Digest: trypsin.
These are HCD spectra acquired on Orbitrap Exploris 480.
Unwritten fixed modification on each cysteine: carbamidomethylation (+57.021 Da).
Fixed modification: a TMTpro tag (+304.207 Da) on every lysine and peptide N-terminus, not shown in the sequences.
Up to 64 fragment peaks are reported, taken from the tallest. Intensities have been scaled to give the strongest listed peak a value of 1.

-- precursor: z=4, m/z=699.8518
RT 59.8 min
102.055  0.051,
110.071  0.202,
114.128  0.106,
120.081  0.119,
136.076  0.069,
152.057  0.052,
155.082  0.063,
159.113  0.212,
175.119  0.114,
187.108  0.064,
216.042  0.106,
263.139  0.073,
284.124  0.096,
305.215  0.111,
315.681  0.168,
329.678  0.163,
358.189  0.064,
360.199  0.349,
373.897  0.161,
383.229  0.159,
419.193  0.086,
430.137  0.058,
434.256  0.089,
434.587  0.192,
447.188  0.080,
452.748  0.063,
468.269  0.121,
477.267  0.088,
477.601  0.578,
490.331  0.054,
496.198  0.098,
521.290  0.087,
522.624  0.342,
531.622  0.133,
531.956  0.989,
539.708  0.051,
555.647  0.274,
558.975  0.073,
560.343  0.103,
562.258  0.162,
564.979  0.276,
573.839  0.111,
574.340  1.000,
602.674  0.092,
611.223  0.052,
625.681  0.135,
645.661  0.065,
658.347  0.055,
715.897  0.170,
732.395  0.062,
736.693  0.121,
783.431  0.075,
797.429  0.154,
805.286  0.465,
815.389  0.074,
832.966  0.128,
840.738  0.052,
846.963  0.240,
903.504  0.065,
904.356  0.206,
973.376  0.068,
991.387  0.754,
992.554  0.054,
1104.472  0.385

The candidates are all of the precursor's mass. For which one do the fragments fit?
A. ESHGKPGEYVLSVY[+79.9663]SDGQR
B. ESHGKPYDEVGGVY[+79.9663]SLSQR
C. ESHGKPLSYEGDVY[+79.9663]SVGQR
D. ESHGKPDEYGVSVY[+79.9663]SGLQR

Answer: A

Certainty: almost certain
Identified fragments: 574.340 b5++, 531.956 b9+++, 991.387 y8, 477.601 b8+++, 805.286 y6, 1104.472 y9, 360.199 y3, 564.979 b10+++, 846.963 b10++, 159.113 internal SV-CO, 904.356 y7, 110.071 immonium H, 434.587 b7+++, 715.897 b8++, 329.678 b3++, 562.258 y5, 383.229 b5+++, 797.429 b9++, 175.119 y1, 305.215 tag ion, 216.042 immonium Y(ph), 496.198 y8++, 284.124 internal PGE, 602.674 b11+++, 434.256 b1, 521.290 b2, 447.188 internal PGEY, 263.139 internal YV, 136.076 immonium Y, 973.376 y8-H2O, 903.504 b11++, 187.108 internal SV, 358.189 b4++, 155.082 internal PG, 430.137 internal SVY[+79.9663], 658.347 b3, 490.331 internal GK, 102.055 immonium E